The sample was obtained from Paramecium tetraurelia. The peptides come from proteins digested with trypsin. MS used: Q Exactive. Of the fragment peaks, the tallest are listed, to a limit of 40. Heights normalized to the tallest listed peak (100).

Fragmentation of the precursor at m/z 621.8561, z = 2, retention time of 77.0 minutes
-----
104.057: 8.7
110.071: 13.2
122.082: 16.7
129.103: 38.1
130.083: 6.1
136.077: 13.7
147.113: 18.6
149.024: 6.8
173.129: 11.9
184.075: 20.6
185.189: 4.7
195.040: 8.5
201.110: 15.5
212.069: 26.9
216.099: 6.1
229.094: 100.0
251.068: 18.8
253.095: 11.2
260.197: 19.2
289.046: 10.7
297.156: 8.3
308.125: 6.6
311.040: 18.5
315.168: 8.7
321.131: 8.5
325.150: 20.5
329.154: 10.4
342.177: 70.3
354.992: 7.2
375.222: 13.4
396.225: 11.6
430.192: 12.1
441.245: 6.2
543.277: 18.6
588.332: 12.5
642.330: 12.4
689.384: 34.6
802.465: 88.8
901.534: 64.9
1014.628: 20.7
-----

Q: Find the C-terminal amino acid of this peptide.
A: Lysine (K).

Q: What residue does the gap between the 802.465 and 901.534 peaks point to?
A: They sit 99.069 apart, and that matches valine (V) (residue mass 99.068).

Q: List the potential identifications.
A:
- NNLVITNVDIK (0.99)

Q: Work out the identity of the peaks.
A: y1 at 147.113, y2 at 260.197, y3 at 375.222, y5 at 588.332, y6 at 689.384, y7 at 802.465, y8 at 901.534, y9 at 1014.628, b2 at 229.094, b3 at 342.177, b4 at 441.245, y1-H2O at 129.103, b2-NH3 at 212.069, b3-NH3 at 325.150, TN internal at 216.099, TNV-H2O internal at 297.156, TNV internal at 315.168, TNVD internal at 430.192